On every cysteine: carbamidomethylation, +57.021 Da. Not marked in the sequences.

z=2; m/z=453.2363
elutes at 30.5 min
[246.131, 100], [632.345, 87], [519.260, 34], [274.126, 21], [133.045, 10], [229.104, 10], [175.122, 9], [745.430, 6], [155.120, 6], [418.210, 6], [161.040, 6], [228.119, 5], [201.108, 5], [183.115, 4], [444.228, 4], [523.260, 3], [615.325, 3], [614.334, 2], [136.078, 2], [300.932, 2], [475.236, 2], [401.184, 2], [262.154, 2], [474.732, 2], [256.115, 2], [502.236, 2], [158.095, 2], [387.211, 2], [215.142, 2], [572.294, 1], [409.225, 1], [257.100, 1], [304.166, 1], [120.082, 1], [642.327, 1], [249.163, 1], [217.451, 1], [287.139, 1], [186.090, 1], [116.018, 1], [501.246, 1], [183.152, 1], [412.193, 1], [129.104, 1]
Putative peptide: CIITNER, 0.99
Modifications: only the fixed ones | Share of listed intensity explained: 82% | Cleavages seen: 6 of 6 | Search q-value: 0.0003 | Measured neutral mass: 904.458 Da
Identified fragments:
* 133.045 = a1
* 158.095 = y1-NH3
* 175.122 = y1
* 215.142 = int IT
* 246.131 = a2
* 256.115 = b2-H2O
* 274.126 = b2
* 287.139 = y2-NH3
* 304.166 = y2
* 387.211 = b3
* 401.184 = y3-NH3
* 418.210 = y3
* 444.228 = parent-H2O++
* 501.246 = y4-H2O
* 502.236 = y4-NH3
* 519.260 = y4
* 614.334 = y5-H2O
* 632.345 = y5
* 745.430 = y6

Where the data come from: Conditions of this sample: material: bacterial cells; medium: meat simulation medium; time: exponential growth phase. Cleavage enzyme: trypsin. Precursors were fragmented using HCD; instrument: Q Exactive HF-X.